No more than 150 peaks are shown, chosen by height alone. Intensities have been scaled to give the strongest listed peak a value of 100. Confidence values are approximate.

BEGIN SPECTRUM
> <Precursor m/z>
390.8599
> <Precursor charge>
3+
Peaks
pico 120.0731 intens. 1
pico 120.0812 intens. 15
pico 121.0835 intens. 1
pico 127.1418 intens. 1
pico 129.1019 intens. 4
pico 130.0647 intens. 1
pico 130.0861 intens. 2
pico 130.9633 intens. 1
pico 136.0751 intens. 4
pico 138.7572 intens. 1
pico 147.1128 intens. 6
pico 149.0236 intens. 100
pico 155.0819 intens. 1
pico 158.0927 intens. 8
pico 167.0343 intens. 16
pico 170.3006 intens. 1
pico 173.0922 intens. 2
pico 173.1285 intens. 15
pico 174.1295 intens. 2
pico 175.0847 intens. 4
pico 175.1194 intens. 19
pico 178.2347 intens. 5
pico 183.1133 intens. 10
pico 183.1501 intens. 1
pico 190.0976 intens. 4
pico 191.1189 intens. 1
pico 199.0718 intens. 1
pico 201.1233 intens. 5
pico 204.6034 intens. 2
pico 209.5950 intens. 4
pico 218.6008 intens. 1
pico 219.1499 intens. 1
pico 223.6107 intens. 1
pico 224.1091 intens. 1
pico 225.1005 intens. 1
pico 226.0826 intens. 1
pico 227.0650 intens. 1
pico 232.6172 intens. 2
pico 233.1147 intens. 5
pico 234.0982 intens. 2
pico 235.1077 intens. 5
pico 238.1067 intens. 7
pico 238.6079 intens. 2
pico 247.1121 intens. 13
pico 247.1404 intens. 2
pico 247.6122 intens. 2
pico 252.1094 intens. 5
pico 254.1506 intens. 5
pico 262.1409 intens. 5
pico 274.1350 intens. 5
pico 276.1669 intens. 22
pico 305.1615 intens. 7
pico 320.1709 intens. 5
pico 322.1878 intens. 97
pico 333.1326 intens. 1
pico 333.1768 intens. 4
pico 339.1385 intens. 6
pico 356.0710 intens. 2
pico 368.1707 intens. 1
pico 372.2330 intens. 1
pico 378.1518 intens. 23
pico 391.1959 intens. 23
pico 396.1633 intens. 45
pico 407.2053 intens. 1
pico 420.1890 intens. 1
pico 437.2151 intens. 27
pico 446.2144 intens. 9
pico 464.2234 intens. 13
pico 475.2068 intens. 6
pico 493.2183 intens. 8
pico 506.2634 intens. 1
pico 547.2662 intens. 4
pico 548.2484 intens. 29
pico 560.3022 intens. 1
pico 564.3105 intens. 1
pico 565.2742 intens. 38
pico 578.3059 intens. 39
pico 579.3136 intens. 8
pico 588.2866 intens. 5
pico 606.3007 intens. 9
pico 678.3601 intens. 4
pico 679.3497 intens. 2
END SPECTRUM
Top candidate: GGHSGPLQDFR
Posterior probability: 0.99
Modifications: none
Formula: C50H75N17O16
Error: +0.1 ppm
Backbone bonds with an ion: 8 of 10
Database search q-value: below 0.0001
Neutral mass: 1169.558 Da
Residues the ladder does not order: G1-H3
Assignments:
* 322.1878 = y2
* 396.1633 = b5
* 578.3059 = a7
* 565.2742 = y4
* 548.2484 = y4-NH3
* 437.2151 = y3
* 378.1518 = b5-H2O
* 175.1194 = y1
* 120.0812 = Imm-F
* 247.1121 = b6++
* 606.3007 = b7
* 493.2183 = b6
* 158.0927 = y1-NH3
* 579.3136 = a7 isotope
* 305.1615 = y2-NH3
* 238.1067 = b6-H2O++
* 339.1385 = b4
* 475.2068 = b6-H2O
* 274.1350 = y4-H2O++
* 588.2866 = b7-H2O
* 252.1094 = b3
* 678.3601 = y5
* 547.2662 = y4-H2O
* 234.0982 = b3-H2O
* 238.6079 = b6-H2O++ isotope
* 247.6122 = b6++ isotope
* 225.1005 = int HS
* 368.1707 = a5
* 420.1890 = y3-NH3
* 155.0819 = int GP
* 121.0835 = Imm-F isotope

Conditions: Organisms in this study: Spodoptera frugiperda and Trichoplusia ni. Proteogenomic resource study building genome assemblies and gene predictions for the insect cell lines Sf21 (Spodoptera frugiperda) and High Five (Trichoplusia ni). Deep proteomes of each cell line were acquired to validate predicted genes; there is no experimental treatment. Conditions of this sample: strain: High Five; material: cells; extract: tryptic peptides, high pH reversed-phase prefractionated; method: MaxQuant Andromeda peak list, HCD FTMS. Proteolysis was carried out with trypsin. Fragment m/z values are singly charged equivalents where a charge could be assigned, and as recorded otherwise.